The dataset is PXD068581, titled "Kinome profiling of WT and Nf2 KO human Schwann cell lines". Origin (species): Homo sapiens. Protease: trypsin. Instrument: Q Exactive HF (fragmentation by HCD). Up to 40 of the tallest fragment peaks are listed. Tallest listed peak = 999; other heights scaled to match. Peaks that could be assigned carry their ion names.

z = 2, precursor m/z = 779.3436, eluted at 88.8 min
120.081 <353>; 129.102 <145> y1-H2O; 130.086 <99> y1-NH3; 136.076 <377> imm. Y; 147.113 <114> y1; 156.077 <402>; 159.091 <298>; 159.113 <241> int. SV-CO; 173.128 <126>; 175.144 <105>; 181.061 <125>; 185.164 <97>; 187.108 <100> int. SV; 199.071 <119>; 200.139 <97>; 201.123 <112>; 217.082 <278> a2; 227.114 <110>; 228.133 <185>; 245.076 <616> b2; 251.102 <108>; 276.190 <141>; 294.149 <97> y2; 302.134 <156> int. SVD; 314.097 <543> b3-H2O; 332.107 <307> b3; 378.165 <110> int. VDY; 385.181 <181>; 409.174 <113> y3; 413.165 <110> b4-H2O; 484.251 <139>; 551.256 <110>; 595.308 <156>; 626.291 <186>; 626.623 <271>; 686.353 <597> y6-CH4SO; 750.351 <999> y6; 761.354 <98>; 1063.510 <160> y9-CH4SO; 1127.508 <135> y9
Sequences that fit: {"DESVDYVPMLDM(+15.99)K": "confident, 99%"}
Theoretical neutral mass: 1556.6738 Da | Matched intensity: 60% | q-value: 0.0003 | Neutral mass: 1556.673 Da